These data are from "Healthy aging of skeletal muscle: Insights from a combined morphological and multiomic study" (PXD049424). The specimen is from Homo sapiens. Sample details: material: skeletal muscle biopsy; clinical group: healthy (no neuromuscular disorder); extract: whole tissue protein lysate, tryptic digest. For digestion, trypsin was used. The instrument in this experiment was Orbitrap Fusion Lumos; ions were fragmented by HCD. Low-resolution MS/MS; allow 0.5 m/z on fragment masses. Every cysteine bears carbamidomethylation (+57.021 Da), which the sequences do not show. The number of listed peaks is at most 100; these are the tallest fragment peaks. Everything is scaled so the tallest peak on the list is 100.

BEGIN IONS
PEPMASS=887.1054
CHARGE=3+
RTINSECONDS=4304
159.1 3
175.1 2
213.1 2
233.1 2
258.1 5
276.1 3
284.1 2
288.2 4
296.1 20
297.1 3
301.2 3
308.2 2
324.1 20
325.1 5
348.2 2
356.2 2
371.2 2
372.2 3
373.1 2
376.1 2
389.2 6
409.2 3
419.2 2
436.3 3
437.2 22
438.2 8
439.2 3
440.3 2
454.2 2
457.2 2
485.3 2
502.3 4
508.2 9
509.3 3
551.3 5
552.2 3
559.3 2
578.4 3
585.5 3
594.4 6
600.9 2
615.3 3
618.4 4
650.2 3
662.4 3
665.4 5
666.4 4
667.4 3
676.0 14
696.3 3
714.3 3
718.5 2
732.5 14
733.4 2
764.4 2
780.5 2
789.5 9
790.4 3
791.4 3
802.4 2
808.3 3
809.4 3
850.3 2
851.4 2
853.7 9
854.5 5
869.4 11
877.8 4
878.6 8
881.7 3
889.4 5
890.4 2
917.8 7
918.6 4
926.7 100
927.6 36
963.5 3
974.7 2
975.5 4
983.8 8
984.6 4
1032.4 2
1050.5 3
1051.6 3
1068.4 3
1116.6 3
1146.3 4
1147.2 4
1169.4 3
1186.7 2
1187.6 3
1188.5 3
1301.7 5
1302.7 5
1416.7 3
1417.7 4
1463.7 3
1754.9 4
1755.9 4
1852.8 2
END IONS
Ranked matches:
1. CYLAWNPPLQDGGANISHYIIEK [confident]
PTMs: only the fixed ones | Monoisotopic mass: 2658.2901 Da | Precursor error: +1.6 ppm | Intensity explained: 48% | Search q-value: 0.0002 | Protein's organism: Homo sapiens | Measured neutral mass: 2658.294 Da | Order taken from the database: C1-Y2, W5-N6, P8-Q10, N15-S17, E22-K23
Fragment annotation:
* 926.7 = y17++
* 437.2 = b3+
* 296.1 = a2+
* 324.1 = b2+
* 869.4 = y16-NH3++ or y16-H2O++
* 508.2 = b4+
* 438.2 = b3+ 13C
* 389.2 = y3+
* 1301.7 = y12+
* 665.4 = y5+
* 258.1 = y2-H2O+
* 1302.7 = y12+ 13C
* 502.3 = y4+
* 1755.9 = y16+ 13C
* 1754.9 = y16+
* 276.1 = y2+
* 159.1 = immonium W
* 1187.6 = y10+
* 791.4 = b6-NH3+
* 1416.7 = y13+
* 1188.5 = y10+ 13C
* 409.2 = a3+
* 808.3 = b6+
* 372.2 = y3-NH3+
* 509.3 = b4+ 13C
* 1116.6 = y9+
* 802.4 = y6+
* 419.2 = b3-H2O+
* 485.3 = y4-NH3+